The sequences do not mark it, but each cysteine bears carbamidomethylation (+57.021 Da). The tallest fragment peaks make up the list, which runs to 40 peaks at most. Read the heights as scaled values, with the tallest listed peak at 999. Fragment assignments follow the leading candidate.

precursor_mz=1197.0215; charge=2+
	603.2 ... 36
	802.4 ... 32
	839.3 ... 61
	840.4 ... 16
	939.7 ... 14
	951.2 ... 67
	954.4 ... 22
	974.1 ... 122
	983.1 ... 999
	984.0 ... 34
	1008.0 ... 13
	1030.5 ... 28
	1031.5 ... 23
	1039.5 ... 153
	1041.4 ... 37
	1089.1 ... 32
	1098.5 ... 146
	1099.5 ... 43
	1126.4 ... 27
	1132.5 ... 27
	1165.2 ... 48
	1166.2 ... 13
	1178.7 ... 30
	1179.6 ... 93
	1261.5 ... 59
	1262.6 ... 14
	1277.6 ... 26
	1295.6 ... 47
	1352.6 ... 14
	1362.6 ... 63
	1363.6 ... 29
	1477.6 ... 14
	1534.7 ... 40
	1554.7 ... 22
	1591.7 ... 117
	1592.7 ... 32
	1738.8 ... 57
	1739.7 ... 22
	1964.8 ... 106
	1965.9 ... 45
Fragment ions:
b7	802.4
y6	839.3
y6 iso1	840.4
y7	954.4
y17-H2O++	974.1
y17++	983.1
y18-H2O++	1030.5
b10	1031.5
y18++	1039.5
y8	1041.4
y19++	1089.1
y9	1098.5
y9 iso1	1099.5
b11	1132.5
y10	1261.5
y10 iso1	1262.6
b12-H2O	1277.6
b12	1295.6
b13	1352.6
y11	1362.6
y11 iso1	1363.6
y12	1477.6
y13	1534.7
b15	1554.7
y14	1591.7
y14 iso1	1592.7
y15	1738.8
y15 iso1	1739.7
y17	1964.8
y17 iso1	1965.9
Interpretation: TDVLPEFGGDTYGSDNFM(+15.99)QQR
Estimated confidence: 0.99
Mass error: +0.3 ppm; Explained intensity: 87%; Bonds covered: 13 of 20; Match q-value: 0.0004; Protein's organism: Escherichia coli; Neutral mass: 2392.028 Da

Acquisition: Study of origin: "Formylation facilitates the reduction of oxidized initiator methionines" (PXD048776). Sample from Escherichia coli. Recorded for this sample: method: C18 nanoLC, Orbitrap Fusion Lumos, positive mode, DDA CID. enzyme=trypsin. The experiment used CID for fragmentation. Low-resolution MS/MS; allow 0.5 m/z on fragment masses.